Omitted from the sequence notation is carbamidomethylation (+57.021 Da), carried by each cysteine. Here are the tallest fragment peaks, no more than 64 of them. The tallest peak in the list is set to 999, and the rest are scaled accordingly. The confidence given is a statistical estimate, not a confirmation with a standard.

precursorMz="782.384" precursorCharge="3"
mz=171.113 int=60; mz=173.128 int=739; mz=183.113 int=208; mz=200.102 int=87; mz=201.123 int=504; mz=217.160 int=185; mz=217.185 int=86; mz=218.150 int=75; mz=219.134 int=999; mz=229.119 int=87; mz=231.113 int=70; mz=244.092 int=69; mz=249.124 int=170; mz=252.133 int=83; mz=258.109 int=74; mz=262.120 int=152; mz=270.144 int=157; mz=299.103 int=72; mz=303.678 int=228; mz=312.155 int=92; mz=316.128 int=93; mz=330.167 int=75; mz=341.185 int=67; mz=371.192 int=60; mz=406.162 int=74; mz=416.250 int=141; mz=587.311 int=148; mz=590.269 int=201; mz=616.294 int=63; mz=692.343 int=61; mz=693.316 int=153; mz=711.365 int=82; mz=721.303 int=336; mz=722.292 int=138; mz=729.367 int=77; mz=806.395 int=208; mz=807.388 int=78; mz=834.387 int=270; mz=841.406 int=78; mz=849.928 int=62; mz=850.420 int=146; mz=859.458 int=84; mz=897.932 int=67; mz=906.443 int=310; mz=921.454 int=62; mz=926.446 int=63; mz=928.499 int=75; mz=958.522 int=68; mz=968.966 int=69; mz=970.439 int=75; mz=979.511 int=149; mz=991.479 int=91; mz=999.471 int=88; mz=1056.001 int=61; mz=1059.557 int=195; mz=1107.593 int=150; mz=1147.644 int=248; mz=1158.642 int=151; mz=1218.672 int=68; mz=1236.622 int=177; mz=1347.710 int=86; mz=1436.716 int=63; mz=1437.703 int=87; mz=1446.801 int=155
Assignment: LSSAQELLHKEAENFNWESL - fairly high, 90%
Calculated monoisotopic mass: 2344.1335 Da | Intensity explained: 41% | Cleavages seen: 9 of 19 | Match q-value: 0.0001 | Order taken from the database: L1-S2, S3-E6, L8-H9, E11-E13, N14-N16, S19-L20
Interpreted peaks: a2 = 173.128, b2-H2O = 183.113, b2 = 201.123, y2 = 219.134, b3-H2O = 270.144, y3-H2O = 330.167, b4-H2O = 341.185, internal-QEL = 371.192, b6 = 616.294, b7-H2O = 711.365, b7 = 729.367, b16-NH3(2+) = 897.932, b16(2+) = 906.443, y15-NH3(2+) = 921.454, b9 = 979.511, b17(2+) = 999.471, b10 = 1107.593, b13 = 1436.716

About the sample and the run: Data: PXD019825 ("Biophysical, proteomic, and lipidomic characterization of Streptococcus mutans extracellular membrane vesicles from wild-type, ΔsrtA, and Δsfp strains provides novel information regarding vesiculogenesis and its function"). The sample originates from Streptococcus mutans serotype C. Protease for the digest: trypsin. Data acquired on Q Exactive HF.